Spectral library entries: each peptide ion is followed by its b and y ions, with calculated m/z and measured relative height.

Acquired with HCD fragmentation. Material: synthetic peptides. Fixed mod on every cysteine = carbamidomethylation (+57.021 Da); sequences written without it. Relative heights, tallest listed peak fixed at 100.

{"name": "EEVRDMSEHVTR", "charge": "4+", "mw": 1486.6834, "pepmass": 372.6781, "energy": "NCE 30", "ions": [[375.235, 100, "y3+"], [256.651, 68, "y4++"], [377.517, 60, "y9+++"], [276.167, 52, "y2+"], [512.294, 47, "y4+"], [175.119, 39, "y1+"], [410.540, 29, "y10+++"], [364.688, 28, "y6++"], [728.369, 15, "y6+"], [641.337, 10, "y5+"], [430.208, 7, "y7++"], [847.361, 4, "b7+"], [321.172, 3, "y5++"], [453.554, 2, "y11+++"]]}

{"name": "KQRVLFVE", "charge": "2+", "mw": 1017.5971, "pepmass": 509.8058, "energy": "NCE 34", "ions": [[148.060, 100, "y1+"], [386.745, 67, "b6++"], [772.483, 67, "b6+"], [436.279, 49, "b7++"], [247.129, 33, "y2+"], [625.414, 32, "b5+"], [890.509, 26, "y7+"], [871.551, 18, "b7+"], [313.211, 12, "b5++"], [512.330, 10, "b4+"], [413.262, 9, "b3+"], [762.451, 8, "y6+"], [394.197, 3, "y3+"], [257.161, 2, "b2+"]]}

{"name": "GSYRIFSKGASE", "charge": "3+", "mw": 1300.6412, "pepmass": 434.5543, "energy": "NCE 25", "ions": [[579.301, 100, "y10++"], [578.278, 31, "y6+"], [148.060, 13, "y1+"], [145.061, 11, "b2+"], [577.309, 11, "b5+"], [464.225, 10, "b4+"], [497.769, 10, "y9++"], [725.346, 9, "y7+"], [622.817, 7, "y11++"], [577.801, 7, "b11++"], [235.092, 6, "y2+"], [534.285, 5, "b10++"], [724.378, 5, "b6+"], [491.246, 5, "y5+"], [232.616, 4, "b4++"], [811.410, 3, "b7+"], [498.767, 2, "b9++"], [289.158, 1, "b5++"], [362.692, 1, "b6++"], [838.430, 1, "y8+"], [939.505, 1, "b8+"], [470.256, 1, "b8++"], [406.208, 1, "b7++"], [289.643, 1, "y6++"]]}

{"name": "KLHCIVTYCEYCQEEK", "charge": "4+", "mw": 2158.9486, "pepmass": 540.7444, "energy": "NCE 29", "ions": [[693.287, 100, "y5+"], [856.351, 51, "y6+"], [508.273, 41, "b8++"], [426.742, 33, "b7++"], [588.289, 32, "b9++"], [652.810, 28, "b10++"], [533.257, 26, "y4+"], [147.113, 19, "y1+"], [852.476, 18, "b7+"], [751.428, 18, "b6+"], [985.393, 14, "y7+"], [276.155, 13, "y2+"], [1015.539, 13, "b8+"], [376.218, 12, "b6++"], [428.679, 11, "y6++"], [251.148, 11, "b6+++"], [405.198, 10, "y3+"], [652.360, 8, "b5+"], [347.147, 6, "y5++"], [379.245, 5, "b3+"], [734.342, 5, "b11++"], [539.276, 5, "b4+"], [573.216, 2, "y8++"], [242.186, 2, "b2+"], [1175.570, 2, "b9+"], [326.684, 1, "b5++"], [1145.424, 1, "y8+"]]}

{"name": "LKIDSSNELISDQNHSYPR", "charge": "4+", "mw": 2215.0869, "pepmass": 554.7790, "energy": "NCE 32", "ions": [[552.247, 100, "y9++"], [608.789, 58, "y10++"], [272.172, 37, "y2+"], [522.267, 35, "y4+"], [175.119, 33, "y1+"], [659.326, 24, "y5+"], [887.447, 20, "b8+"], [665.331, 16, "y11++"], [773.369, 14, "y6+"], [508.731, 13, "y8++"], [1103.486, 12, "y9+"], [435.235, 12, "y3+"], [242.186, 11, "b2+"], [451.217, 10, "y7++"], [758.404, 9, "b7+"], [901.427, 8, "y7+"], [658.341, 8, "b12++"], [444.227, 6, "b8++"], [1016.454, 5, "y8+"], [355.270, 5, "b3+"], [387.188, 4, "y6++"]]}